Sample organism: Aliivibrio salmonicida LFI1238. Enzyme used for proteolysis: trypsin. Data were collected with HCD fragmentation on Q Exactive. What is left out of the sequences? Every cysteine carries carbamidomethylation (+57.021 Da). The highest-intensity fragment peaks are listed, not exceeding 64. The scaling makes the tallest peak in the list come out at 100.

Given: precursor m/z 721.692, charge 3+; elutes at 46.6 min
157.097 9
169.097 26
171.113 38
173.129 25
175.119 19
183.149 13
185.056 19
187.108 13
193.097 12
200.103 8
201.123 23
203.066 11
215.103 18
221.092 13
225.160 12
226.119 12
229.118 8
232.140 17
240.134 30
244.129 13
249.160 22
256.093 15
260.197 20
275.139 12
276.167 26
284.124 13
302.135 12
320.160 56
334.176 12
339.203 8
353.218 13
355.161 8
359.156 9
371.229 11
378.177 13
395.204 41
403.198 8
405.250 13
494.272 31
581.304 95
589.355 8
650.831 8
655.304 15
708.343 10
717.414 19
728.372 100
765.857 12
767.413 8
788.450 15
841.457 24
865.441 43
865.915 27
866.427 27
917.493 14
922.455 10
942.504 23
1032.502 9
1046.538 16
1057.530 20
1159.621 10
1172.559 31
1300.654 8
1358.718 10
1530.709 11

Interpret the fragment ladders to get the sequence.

Since the precursor at m/z 721.692 has charge 3+, its neutral mass is 2162.054 Da.

The y ladder begins at 19.018 (water plus a proton) and is read from the C-terminus:
y1 175.119: +156.101 = R
y2 232.140: +57.021 = G
y3 395.204: +163.064 = Y
y4 494.272: +99.068 = V
y5 581.304: +87.032 = S
y6 728.372: +147.068 = F
y7 841.457: +113.085 = L/I
y8 942.504: +101.047 = T
y9 1057.530: +115.026 = D
y10 1172.559: +115.029 = D
y11 1300.654: +128.095 = K
y13 1530.709: +230.055 = a mass that would fit D + D
Interval from the last y ion to the full peptide (MH+): 632.35 = a gap, left open

Start at 1.007 (a proton) and follow the b series from the N-terminus:
b? 157.097: +156.090 = a gap, perhaps R, or G + V
b? 320.160: +163.063 = Y

b 320.160 plus y 1530.709 differs from the neutral mass plus two protons by 313.20 = a gap, left open

Sequence with mass gaps: [156.090 Da]Y[313.20 Da][230.055 Da]KDDTLFSVYGR. Read L as L or I.

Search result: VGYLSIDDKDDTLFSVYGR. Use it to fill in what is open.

156.090: VG, 156.090 by calculation
313.20: LSI, 313.200 by calculation
230.055: DD, 230.054 by calculation
The whole peptide comes to 2162.053 Da, against 2162.054 measured.

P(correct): 99%
Fragment assignments: 157.097 b2; 169.097 int SV-18; 173.129 int LS-28; 175.119 y1; 187.108 int SV; 193.097 int GY-28; 201.123 int LS; 221.092 int GY; 229.118 int ID; 232.140 y2; 244.129 int DK; 320.160 b3; 334.176 int GYL; 359.156 int DDK; 378.177 y3-17; 395.204 y3; 494.272 y4; 581.304 y5; 650.831 y11(2+); 708.343 y12(2+); 728.372 y6; 765.857 y13(2+); 841.457 y7; 865.915 y15(2+); 922.455 y16(2+); 942.504 y8; 1032.502 y18(2+); 1057.530 y9; 1172.559 y10; 1300.654 y11; 1530.709 y13